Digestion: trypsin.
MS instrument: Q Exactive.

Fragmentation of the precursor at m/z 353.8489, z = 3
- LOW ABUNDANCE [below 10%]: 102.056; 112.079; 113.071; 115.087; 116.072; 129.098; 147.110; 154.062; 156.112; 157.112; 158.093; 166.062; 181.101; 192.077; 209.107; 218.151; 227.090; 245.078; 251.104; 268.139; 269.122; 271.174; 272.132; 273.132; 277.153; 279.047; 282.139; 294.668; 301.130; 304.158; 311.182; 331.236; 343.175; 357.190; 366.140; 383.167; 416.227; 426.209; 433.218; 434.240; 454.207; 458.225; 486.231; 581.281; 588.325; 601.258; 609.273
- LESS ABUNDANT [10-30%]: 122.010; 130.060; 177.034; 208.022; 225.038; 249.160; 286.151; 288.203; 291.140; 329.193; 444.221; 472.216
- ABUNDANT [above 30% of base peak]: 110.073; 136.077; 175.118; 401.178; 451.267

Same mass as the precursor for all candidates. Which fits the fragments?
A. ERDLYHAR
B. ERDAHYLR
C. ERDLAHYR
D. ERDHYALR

It is B, ERDAHYLR.

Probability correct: 99%
Peaks accounted for: 175.118 -> y1 +R | 288.203 -> y2 +L | 451.267 -> y3 +Y | 588.325 -> y4 +H | 294.668 -> y4^2+ | 286.151 -> b2 +ER | 401.178 -> b3 +D | 472.216 -> b4 +A | 609.273 -> b5 +H | 158.093 -> y1-17 | 271.174 -> y2-17 | 434.240 -> y3-17 | 268.139 -> b2-18 | 269.122 -> b2-17 | 383.167 -> b3-18 | 454.207 -> b4-18 | 102.056 -> a1 | 444.221 -> a4 | 581.281 -> a5 | 249.160 -> YL-28 internal | 273.132 -> HY-28 internal | 277.153 -> YL internal | 301.130 -> HY internal | 343.175 -> RDA internal | 110.073 -> imm H | 136.077 -> imm Y